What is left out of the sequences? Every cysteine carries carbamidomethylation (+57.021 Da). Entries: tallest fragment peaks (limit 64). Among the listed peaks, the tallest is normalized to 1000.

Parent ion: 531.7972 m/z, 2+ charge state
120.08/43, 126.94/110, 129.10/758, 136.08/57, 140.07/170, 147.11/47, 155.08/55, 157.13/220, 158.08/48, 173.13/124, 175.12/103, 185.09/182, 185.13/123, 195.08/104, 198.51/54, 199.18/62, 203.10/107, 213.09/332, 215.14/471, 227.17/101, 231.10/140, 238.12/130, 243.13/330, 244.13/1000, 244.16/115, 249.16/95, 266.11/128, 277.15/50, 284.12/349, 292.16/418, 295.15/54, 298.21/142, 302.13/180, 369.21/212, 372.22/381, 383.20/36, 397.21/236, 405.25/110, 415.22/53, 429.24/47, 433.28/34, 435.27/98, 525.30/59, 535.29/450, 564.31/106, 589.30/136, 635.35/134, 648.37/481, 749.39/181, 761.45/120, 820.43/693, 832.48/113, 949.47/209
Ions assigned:
ion	m/z
y3	244.13
y4	372.22
y5	535.29
y6	648.37
y7	761.45
y8	832.48
b2	231.10
b3	302.13
b4	415.22
b2-H2O	213.09
b3-H2O	284.12
b4-H2O	397.21
a2	203.10
internal-ALL	298.21
internal-LYK	405.25
Imm-Y	136.08
Sequences that fit:
  ETALLYKPGA (0.99)
Modifications: none | Calculated monoisotopic mass: 1061.5757 Da | Precursor error: +3.9 ppm | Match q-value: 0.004 | Peptide ends: one end was not made by the enzyme | Stretches of unproven order: E1-T2, P8-A10

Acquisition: The protease here was trypsin. The spectra were recorded with HCD fragmentation.